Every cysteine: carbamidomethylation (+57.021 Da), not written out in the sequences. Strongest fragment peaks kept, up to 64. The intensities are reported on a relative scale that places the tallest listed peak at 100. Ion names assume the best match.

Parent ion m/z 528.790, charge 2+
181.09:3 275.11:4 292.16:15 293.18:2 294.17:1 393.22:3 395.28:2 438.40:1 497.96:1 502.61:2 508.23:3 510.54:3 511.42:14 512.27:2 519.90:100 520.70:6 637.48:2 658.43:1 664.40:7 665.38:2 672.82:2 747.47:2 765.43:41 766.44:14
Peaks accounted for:
- b2-NH3, 275.11
- b2, 292.16
- b3, 393.22
- y3, 395.28
- y4, 508.23
- precursor-H2O²⁺, 519.90
- y6, 664.40
- y6 13C, 665.38
- y7-H2O, 747.47
- y7, 765.43
- y7 13C, 766.44
Sequence: YQTGVLTFK
Assignment confidence: firm, 99%
Monoisotopic mass: 1055.5651 Da | Backbone bonds with an ion: 4 of 8 | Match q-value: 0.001 | Order not fixed by the main ion series: Y1-Q2, G4-V5, T7-K9

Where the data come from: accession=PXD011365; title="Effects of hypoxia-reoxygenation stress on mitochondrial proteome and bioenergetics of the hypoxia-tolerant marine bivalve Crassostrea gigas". The sample under study is from Magallana gigas. Sample conditions: material: gill mitochondria; extract: phosphoprotein-enriched mitochondrial proteins. The proteins were cleaved with trypsin. Fragment m/z values are accurate only to about 0.5.